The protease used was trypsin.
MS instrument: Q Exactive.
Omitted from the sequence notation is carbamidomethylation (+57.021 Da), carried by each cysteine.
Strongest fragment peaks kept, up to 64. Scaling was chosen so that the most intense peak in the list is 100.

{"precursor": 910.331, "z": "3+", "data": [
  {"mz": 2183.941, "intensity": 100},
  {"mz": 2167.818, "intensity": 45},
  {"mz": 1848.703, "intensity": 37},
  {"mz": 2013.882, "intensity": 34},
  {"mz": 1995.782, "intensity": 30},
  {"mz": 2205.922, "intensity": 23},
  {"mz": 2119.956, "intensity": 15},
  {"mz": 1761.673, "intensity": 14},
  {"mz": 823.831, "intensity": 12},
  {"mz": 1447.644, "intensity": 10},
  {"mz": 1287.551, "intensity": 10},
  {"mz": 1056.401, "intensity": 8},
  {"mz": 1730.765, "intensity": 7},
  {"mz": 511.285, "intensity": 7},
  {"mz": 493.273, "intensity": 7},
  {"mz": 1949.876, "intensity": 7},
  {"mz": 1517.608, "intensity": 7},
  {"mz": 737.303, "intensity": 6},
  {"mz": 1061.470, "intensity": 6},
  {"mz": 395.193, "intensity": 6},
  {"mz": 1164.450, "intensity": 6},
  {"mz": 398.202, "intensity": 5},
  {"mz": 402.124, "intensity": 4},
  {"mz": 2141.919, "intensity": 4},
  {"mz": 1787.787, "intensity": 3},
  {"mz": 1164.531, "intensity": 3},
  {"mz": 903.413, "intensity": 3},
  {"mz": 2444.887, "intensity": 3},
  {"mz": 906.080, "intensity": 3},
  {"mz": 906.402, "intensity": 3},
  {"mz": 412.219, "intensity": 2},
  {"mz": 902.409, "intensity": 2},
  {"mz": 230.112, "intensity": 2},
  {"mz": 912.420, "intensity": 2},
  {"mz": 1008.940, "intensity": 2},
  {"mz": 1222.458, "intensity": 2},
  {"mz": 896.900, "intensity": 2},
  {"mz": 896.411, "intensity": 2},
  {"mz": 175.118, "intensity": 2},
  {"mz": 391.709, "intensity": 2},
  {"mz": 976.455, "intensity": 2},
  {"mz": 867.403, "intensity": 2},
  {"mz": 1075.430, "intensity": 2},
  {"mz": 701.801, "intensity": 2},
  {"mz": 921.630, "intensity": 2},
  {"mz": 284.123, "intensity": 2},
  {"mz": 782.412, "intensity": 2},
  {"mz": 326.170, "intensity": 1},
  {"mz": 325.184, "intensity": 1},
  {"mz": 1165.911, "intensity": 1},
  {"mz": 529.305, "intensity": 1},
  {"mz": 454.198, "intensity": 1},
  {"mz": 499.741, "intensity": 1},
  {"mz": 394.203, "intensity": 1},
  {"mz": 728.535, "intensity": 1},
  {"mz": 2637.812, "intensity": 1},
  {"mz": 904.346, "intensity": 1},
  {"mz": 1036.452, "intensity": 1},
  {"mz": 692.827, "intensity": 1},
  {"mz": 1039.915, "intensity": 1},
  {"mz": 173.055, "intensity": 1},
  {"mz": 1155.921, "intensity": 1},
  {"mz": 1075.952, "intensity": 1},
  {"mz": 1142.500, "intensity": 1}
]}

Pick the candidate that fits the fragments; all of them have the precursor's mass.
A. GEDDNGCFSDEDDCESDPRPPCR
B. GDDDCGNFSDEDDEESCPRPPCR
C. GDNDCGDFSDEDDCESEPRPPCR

The answer is C. Count of matched b and y ions: 3 for A, 11 for B and 14 for C.

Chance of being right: 0.99
Identified fragments: b_2 = 173.06; y_1 = 175.12; y_6²⁺ = 391.71; b_4 = 402.12; y_8²⁺ = 499.74; y_11²⁺ = 701.80; y_6 = 782.41; y_13²⁺ = 823.83; y_19-NH3²⁺ = 1155.92; y_10 = 1287.55; y_12 = 1517.61; y_14 = 1761.67; y_15 = 1848.70; y_16 = 1995.78; y_18 = 2167.82